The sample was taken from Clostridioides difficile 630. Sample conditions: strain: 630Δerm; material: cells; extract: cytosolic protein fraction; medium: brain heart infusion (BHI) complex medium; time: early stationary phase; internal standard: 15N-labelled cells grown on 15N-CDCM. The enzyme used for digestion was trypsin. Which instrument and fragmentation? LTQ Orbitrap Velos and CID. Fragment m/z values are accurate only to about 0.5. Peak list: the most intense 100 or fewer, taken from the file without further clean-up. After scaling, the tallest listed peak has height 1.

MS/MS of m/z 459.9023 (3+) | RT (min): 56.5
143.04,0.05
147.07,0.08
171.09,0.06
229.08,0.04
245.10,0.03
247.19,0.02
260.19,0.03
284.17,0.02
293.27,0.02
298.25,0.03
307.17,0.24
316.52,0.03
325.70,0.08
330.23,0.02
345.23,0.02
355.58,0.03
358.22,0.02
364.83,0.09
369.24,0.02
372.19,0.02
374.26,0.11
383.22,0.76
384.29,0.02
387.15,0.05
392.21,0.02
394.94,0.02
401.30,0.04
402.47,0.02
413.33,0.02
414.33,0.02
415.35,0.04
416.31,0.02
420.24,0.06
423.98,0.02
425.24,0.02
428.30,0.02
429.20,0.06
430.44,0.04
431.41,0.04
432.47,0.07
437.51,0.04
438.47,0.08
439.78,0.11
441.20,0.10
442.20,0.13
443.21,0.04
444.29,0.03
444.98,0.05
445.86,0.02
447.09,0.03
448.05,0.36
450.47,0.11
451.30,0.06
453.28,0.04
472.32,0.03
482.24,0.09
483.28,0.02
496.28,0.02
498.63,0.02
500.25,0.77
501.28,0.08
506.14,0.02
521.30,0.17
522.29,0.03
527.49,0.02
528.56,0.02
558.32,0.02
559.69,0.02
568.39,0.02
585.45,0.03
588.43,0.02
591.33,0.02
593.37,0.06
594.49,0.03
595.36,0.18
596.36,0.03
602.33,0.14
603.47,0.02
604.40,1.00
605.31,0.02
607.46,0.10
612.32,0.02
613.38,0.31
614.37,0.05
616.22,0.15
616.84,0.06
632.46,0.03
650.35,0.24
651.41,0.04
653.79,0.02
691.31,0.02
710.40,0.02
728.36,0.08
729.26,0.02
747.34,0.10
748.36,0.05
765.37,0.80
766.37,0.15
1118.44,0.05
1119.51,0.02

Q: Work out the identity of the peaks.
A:
ion	m/z
y1 +K	147.07
y2 +I	260.19
y3 +N	374.26
y4 +M[Oxidation]	521.30
y5 +E	650.35
y5(2+)	325.70
y6 +D	765.37
y6(2+)	383.22
y7(2+) +L	439.78
y8(2+) +L	496.28
y10(2+) +TD	604.40
b2 +AV	171.09
b4 +TD	387.15
b5 +L	500.25
b6 +L	613.38
b6(2+)	307.17
b7 +D	728.36
b7(2+)	364.83
b8(2+) +E	429.20
b10 +M[Oxidation]N	1118.44
b11(2+) +I	616.22
y6-18	747.34
b5-18	482.24
b11-18(2+)	607.46
a2	143.04
a5	472.32
b6-18 or y10-18(2+)	595.36
b5-18 isotope	483.28
b5 isotope	501.28
y4 isotope	522.29
b6 isotope	614.37
y5 isotope	651.41
b7 isotope	729.26
y6 isotope	766.37
b10 isotope	1119.51

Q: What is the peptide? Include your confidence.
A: {"AVTDLLDEM[Oxidation]NIK": "high, 99%"}

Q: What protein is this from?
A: Aldehyde-alcohol dehydrogenase (adhE1, Q184F6), residues 502 to 513.

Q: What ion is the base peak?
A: The ion y10(2+) accounts for m/z 604.40: the last 10 residues (TDLLDEMNIK), charge 2+.